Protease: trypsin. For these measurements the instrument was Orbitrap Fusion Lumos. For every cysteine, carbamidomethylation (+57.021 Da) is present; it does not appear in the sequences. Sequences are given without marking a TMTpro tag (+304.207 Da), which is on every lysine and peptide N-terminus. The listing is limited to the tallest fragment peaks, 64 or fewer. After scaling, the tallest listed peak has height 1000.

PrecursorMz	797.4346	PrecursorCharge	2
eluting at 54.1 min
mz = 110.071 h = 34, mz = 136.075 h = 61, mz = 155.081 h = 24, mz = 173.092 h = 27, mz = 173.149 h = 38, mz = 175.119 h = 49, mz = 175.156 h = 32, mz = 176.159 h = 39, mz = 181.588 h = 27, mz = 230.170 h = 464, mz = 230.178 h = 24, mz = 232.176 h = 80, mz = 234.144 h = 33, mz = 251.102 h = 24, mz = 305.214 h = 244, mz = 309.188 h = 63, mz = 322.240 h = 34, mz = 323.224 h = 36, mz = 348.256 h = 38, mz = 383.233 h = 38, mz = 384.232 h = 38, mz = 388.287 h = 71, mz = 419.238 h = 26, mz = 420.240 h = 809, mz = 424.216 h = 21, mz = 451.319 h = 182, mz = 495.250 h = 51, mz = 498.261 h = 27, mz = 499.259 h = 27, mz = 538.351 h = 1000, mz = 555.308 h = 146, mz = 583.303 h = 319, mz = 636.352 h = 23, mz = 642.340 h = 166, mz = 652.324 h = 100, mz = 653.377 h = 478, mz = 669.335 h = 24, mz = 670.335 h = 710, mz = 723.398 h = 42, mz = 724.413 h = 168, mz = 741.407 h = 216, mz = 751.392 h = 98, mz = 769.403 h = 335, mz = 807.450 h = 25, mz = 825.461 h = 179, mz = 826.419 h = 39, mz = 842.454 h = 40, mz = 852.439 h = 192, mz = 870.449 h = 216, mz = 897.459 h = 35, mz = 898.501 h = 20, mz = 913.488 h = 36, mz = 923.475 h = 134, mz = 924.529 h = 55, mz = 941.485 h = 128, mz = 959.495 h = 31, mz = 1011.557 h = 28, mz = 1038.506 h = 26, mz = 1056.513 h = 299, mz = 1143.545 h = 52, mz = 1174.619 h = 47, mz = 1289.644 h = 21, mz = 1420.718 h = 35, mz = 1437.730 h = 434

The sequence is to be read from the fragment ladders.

The precursor ion (m/z 797.4346, charge 2+) has a neutral mass of 1592.855 Da.

The y-ion series, read from the C-terminus, with a start of 19.018 (water plus a proton):
y1 451.319: +432.301 = K(+304.21)
y2 538.351: +87.032 = S
y3 653.377: +115.026 = maybe D
y4 724.413: +71.036 = A
y5 825.461: +101.048 = T
y6 924.529: +99.068 = V
y7 1011.557: +87.028 = S
y8 1174.619: +163.062 = Y
From the last y ion up to MH+: 419.24 = D with the terminal +304.21

Here is the b series, read from the N-terminus and starting from a proton (1.007):
b1 420.240: +419.233 = D with the terminal +304.21
b2 583.303: +163.063 = Y
b3 670.335: +87.032 = S
b4 769.403: +99.068 = V
b5 870.449: +101.046 = T
b6 941.485: +71.036 = A
b7 1056.513: +115.028 = maybe D
b8 1143.545: +87.032 = S
Difference between MH+ less water and the last b ion: 432.31 = K(+304.21)

Sequence with mass gaps: DYSVTA<gap 115.028>SK.

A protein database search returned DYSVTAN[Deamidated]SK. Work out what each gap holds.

Gap 115.028 -> N[Deamidated] (115.027)
The whole peptide comes to 1592.854 Da, against 1592.855 measured.

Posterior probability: 99%
Identified fragments: 136.08 immonium Y, 155.08 TA-H2O internal, 173.09 TA internal, 251.10 YS internal, 305.21 intact tag, 420.24 b1, 451.32 y1, 538.35 y2, 555.31 a2, 583.30 b2, 636.35 y3-NH3, 642.34 a3, 652.32 b3-H2O, 653.38 y3, 670.34 b3, 724.41 y4, 741.41 a4, 751.39 b4-H2O, 769.40 b4, 807.45 y5-H2O, 825.46 y5, 842.45 a5, 852.44 b5-H2O, 870.45 b5, 913.49 a6, 923.48 b6-H2O, 924.53 y6, 941.49 b6, 1011.56 y7, 1038.51 b7-H2O, 1056.51 b7, 1143.55 b8, 1174.62 y8